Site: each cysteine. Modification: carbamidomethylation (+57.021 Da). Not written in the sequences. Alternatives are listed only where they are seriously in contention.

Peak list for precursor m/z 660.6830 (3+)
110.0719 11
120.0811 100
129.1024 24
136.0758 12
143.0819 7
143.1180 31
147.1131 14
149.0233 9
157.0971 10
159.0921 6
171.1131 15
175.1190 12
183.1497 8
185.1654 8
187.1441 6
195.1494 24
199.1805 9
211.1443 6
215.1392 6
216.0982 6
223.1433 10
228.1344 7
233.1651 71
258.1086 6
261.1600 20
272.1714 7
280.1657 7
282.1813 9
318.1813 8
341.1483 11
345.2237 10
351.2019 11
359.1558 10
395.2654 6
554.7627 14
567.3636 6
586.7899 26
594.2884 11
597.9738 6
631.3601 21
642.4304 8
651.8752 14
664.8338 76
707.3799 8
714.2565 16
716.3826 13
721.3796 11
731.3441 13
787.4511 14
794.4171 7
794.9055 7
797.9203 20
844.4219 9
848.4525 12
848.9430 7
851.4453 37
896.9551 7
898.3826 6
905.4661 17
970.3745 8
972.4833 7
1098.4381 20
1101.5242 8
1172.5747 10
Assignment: AVNTYEGTHDIHALILGR (fairly high)
Chemical formula: C87H138N26O27
Matched intensity: 20%
Bond coverage: 8 of 17
Source protein: Glutaryl-CoA dehydrogenase, mitochondrial (GCDH, Q92947)
Species: Homo sapiens
Residues whose order the peaks leave open: A1-V2, G7-H12, A13-I15, L16-G17
Labelled peaks: 110.0719 imm. H, 136.0758 imm. Y, 143.1180 a2, 171.1131 b2, 175.1190 y1, 345.2237 y3, 642.4304 y6, 651.8752 y12 2+, 707.3799 y13-H2O 2+, 716.3826 y13 2+, 797.9203 y14 2+, 848.4525 y15 2+, 896.9551 y16-NH3 2+, 905.4661 y16 2+

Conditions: In terms of species, the sample is from Homo sapiens. Proteomic profiling of purified human hepatocytes and the HepG2 hepatoma cell line. Runs appear to include lysate (L) and trypsin-digest (T) preparations across several sample batches. Sample details: method: Q Exactive, LC-MS/MS. Note that fragmentation was by HCD.